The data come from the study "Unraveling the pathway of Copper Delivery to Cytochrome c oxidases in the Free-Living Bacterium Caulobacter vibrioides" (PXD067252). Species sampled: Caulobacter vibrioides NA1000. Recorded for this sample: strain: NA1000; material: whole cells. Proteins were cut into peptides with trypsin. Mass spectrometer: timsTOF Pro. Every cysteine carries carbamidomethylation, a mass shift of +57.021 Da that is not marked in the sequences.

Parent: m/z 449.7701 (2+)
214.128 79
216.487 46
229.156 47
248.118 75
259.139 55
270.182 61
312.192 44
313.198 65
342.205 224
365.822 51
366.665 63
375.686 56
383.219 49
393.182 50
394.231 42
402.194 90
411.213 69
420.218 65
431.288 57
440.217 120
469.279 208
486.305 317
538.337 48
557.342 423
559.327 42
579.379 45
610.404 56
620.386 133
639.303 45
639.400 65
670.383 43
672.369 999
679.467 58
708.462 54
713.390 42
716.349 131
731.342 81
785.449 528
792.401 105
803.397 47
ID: ILDAPITR [high]
Mods: none
Precursor mass error: -3.0 ppm
Share of listed intensity explained: 57%
Bond coverage: 4 of 7
Species: Caulobacter vibrioides
Precursor neutral mass: 897.526 Da
Stretches of unproven order: P5-R8
Annotation:
| m/z | ion |
|---|---|
| 259.14 | y2-NH3 |
| 312.19 | int(PIT) |
| 342.21 | b3 |
| 469.28 | y4-NH3 |
| 486.31 | y4 |
| 557.34 | y5 |
| 672.37 | y6 |
| 785.45 | y7 |